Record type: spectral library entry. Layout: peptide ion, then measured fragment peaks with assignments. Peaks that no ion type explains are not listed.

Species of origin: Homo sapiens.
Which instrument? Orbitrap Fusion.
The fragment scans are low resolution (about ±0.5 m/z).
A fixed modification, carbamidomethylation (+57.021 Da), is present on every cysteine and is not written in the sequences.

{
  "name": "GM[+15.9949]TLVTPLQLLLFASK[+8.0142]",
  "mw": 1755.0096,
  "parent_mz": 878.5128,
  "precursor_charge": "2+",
  "mass": [205.04,242.11,288.08,306.14,313.19,391.16,401.15,402.15,419.18,460.25,490.17,500.23,518.24,555.30,569.55,573.34,686.34,799.47,927.49,1137.67,1138.67,1238.72,1239.67,1337.78,1338.73,1450.77],
  "relInt": [37,31,52,63,18,13,33,9,17,21,10,16,10,13,12,23,15,13,15,100,56,88,61,48,32,9],
  "ann": ["b2","y2","b3-18","b3","y3","a4","b4-18","b4-18 iso1","b4","y4","a5","b5-18","b5","y5-18","y10^2","y5","y6","y7","y8","y10","y10 iso1","y11","y11 iso1","y12","y12 iso1","y13"]
}
Probability correct: 0.99

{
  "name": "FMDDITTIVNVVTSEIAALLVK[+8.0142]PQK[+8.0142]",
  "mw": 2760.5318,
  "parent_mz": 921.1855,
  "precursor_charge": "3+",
  "mass": [251.17,279.09,380.27,381.21,394.13,498.34,509.23,510.22,516.35,615.45,728.63,806.50,841.51,863.72,912.63,913.59,969.86,983.62,1020.59,1070.77,1096.68,1097.67,1225.71,1312.85,1313.89,1413.82,1414.78,1512.87,1513.88],
  "relInt": [100,38,91,20,25,22,80,33,64,31,41,25,23,20,62,37,44,34,31,59,39,21,26,37,24,70,54,49,50],
  "ann": ["a2","b2","y3","y3 iso1","b3","y4-18","b4","b4 iso1","y4","y5","y6","y15^2","y7","y16^2","y8","y8 iso1","y18^2","y9","y19^2","y20^2","y10","y10 iso1","y11","y12","y12 iso1","y13","y13 iso1","y14","y14 iso1"]
}
Probability correct: 0.99

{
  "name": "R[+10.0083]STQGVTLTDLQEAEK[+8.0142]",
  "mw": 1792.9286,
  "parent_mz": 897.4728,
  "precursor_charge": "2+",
  "mass": [155.03,284.16,355.18,466.32,477.80,484.26,535.31,591.91,612.40,639.33,640.27,720.46,725.41,740.44,853.44,888.67,954.50,1069.55,1070.58,1182.62,1310.73,1311.73,1411.69,1439.72,1440.71,1510.73,1639.72,1640.82],
  "relInt": [32,18,38,16,15,30,15,21,14,38,15,30,34,15,17,76,20,100,35,28,27,23,17,33,19,19,22,14],
  "ann": ["y1","y2","y3 or b3","b4-17 or y4-18","b9^2","y4","b10^2","b11^2","y5","b6","b6 iso1","y13^2 or b13^2","y6","b7","b8","precursor-18^2","b9","b10","b10 iso1","b11","b12","y12","a13","y13","y13 iso1","b14","b15","b15 iso1"]
}
Probability correct: 0.99

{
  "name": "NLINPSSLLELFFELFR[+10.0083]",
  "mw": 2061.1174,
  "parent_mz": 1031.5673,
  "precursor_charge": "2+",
  "mass": [185.15,200.19,228.18,341.21,455.27,721.45,726.31,868.50,981.59,1110.62,1223.72,1224.58,1607.83,1608.78,1721.79,1722.81],
  "relInt": [31,100,74,52,25,20,17,33,31,27,49,20,61,71,36,41],
  "ann": ["y1","a2","b2","b3","b4","y5","b7","y6","y7","y8","y9","y9 iso1","y13","y13 iso1","y14","y14 iso1"]
}
Probability correct: 0.99

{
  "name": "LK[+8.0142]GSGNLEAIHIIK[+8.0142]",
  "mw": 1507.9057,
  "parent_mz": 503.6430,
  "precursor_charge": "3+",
  "mass": [137.07,155.12,233.19,251.18,268.21,381.31,451.23,518.39,519.35,548.34,565.33,602.33,678.37,702.47,703.40,831.49,832.44,878.48],
  "relInt": [100,25,12,19,14,9,7,16,7,11,19,11,8,20,7,13,7,7],
  "ann": ["y1-18","y1","b2-17","y2-17","y2","y3","b5","y4","y4 iso1","b6-17","b6","y11^2","b7","y6","y6 iso1","y7","y7 iso1","b9"]
}
Probability correct: 0.99

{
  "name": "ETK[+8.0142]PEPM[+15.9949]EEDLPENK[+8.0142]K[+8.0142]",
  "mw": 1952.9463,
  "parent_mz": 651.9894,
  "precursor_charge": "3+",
  "mass": [155.08,297.11,316.17,405.30,534.34,575.24,593.33,613.32,631.36,632.40,672.28,681.41,744.44,745.34,794.35,837.35,859.39,860.32,988.55,989.59],
  "relInt": [15,14,21,24,14,38,11,15,100,18,17,35,24,14,11,13,30,10,14,10],
  "ann": ["y1","b5^2","y5^2","y3","y4","b5-18 or y14^3","b5","y5-18","y5","y5 iso1","b6-18 or y11-18^2","y11^2","y6","y6 iso1","y13^2","b7","y7","y7 iso1","y8","y8 iso1"]
}
Probability correct: 0.99